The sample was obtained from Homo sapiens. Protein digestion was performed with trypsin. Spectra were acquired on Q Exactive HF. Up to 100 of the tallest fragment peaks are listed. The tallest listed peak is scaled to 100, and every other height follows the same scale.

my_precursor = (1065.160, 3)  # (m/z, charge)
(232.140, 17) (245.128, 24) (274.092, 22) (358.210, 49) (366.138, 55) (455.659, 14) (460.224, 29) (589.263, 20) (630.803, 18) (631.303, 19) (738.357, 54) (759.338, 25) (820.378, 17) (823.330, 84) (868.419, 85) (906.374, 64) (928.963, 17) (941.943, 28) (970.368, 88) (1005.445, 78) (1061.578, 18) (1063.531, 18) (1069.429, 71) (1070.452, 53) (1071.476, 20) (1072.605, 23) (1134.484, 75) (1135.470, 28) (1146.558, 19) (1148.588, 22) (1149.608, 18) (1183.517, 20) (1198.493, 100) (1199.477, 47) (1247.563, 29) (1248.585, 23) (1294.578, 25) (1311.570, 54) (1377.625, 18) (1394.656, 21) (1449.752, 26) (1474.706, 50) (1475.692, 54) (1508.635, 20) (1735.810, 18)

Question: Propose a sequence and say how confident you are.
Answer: FPLYNLGFGHNVDFNFLEVM[+15.9949]SM[+15.9949]ENNGR
Estimated probability: 0.99

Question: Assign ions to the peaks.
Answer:
232.14 → y(2)+
245.13 → b(2)+
358.21 → b(3)+
460.22 → y(4)+
589.26 → y(5)+
630.80 → b(11)++
631.30 → b(11)++ isotope
759.34 → y(7)-CH4SO+
823.33 → y(7)+
868.42 → b(15)++
906.37 → y(8)-CH4SO+
941.94 → b(16)++
970.37 → y(8)+
1069.43 → y(9)+
1134.48 → y(10)-CH4SO+
1146.56 → b(10)+
1198.49 → y(10)+
1247.56 → y(11)-CH4SO+
1294.58 → b(22)-NH3++
1311.57 → y(11)+
1474.71 → b(13)+
1735.81 → b(15)+

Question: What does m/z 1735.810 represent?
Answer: The ion at m/z 1735.810 is b(15)+, corresponding to the first 15 residues (FPLYNLGFGHNVDFN), charge 1+.